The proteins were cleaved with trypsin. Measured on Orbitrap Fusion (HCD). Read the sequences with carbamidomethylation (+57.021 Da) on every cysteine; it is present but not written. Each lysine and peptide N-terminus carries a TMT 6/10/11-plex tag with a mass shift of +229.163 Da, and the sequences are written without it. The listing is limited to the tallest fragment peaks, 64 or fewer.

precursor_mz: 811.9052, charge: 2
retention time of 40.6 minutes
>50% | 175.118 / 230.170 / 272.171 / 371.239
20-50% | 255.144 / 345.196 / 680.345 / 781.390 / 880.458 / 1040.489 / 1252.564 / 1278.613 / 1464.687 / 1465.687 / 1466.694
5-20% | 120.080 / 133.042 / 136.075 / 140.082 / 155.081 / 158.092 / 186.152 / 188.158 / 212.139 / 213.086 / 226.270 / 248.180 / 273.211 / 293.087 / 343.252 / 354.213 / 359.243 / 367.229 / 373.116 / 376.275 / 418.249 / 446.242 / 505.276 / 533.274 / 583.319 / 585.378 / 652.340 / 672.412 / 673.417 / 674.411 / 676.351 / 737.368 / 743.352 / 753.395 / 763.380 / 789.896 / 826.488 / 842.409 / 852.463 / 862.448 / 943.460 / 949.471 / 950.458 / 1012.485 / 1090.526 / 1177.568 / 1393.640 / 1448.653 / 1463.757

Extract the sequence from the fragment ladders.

A precursor at m/z 811.9052 with charge 2+ means a neutral mass of 1621.796 Da.

y ladder, read from the C-terminal end, beginning with water plus a proton (19.018):
y1 175.118: +156.100 = R
y2 272.171: +97.053 = P
y3 371.239: +99.068 = V
y5 583.319: +212.080 = a gap consistent with D + P
y6 743.352: +160.033 = C(+57.02)
y7 842.409: +99.057 = V
y8 943.460: +101.051 = T
y9 1090.526: +147.066 = F
y10 1177.568: +87.042 = S
y11 1278.613: +101.045 = T
Remainder from the last y ion to MH+: 344.19 = D with the terminal +229.16

In the b series, reading runs from the N-terminus and begins at a proton (1.007):
b1 345.196: +344.189 = D with the terminal +229.16
b2 446.242: +101.046 = T
b3 533.274: +87.032 = S
b4 680.345: +147.071 = F
b5 781.390: +101.045 = T
b6 880.458: +99.068 = V
b7 1040.489: +160.031 = C(+57.02)
b9 1252.564: +212.075 = a gap consistent with D + P
Subtracting water and the last b ion from MH+: 352.23 = a gap, not read here

Result: DTSFTVC[gap 212.075]VPR, incomplete where a mass is shown.

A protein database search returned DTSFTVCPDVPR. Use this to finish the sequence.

PD accounts for the 212.075 gap (calc. 212.080).
The peptide's calculated mass is 1621.797 Da.

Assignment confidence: 99%
Annotated peaks:
m/z 175.118: y_1
m/z 272.171: y_2
m/z 371.239: y_3
m/z 583.319: y_5
m/z 743.352: y_6
m/z 842.409: y_7
m/z 943.460: y_8
m/z 1090.526: y_9
m/z 1177.568: y_10
m/z 1278.613: y_11
m/z 345.196: b_1
m/z 446.242: b_2
m/z 533.274: b_3
m/z 680.345: b_4
m/z 781.390: b_5
m/z 880.458: b_6
m/z 1040.489: b_7
m/z 1252.564: b_9
m/z 158.092: y_1-NH3
m/z 255.144: y_2-NH3
m/z 354.213: y_3-NH3
m/z 763.380: b_5-H2O
m/z 862.448: b_6-H2O
m/z 418.249: a_2
m/z 505.276: a_3
m/z 753.395: a_5
m/z 852.463: a_6
m/z 213.086: int. PD
m/z 373.116: int. CPD
m/z 120.080: Imm-F
m/z 133.042: Imm-C(cam)
m/z 230.170: cleaved tag